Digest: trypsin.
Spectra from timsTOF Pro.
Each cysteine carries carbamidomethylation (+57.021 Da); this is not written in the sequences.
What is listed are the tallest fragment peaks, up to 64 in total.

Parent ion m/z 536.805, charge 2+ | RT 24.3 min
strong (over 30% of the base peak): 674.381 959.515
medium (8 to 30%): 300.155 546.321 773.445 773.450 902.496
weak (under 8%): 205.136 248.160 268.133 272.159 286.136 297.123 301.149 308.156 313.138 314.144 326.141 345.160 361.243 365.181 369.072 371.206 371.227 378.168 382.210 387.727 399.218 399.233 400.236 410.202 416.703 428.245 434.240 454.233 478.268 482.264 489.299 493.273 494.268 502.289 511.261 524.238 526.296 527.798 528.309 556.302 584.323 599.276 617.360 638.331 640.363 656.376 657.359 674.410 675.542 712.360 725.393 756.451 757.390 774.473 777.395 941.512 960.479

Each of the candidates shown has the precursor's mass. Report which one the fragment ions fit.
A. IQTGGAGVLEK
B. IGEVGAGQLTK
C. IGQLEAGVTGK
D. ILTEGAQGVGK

IGEVGAGQLTK, candidate B. b and y ions with a match: 1 for A, 12 for B, 3 for C and 1 for D.

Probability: 0.99
Explained peaks: 248.160 is y2; 361.243 is y3; 489.299 is y4; 546.321 is y5; 617.360 is y6; 674.381 is y7; 773.450 is y8; 902.496 is y9; 959.515 is y10; 300.155 is b3; 399.218 is b4; 712.360 is b8; 528.309 is y5-H2O; 656.376 is y7-H2O; 657.359 is y7-NH3; 941.512 is y10-H2O; 272.159 is a3; 371.227 is a4; 527.798 is precursor-H2O²⁺; 314.144 is int(GAGQ)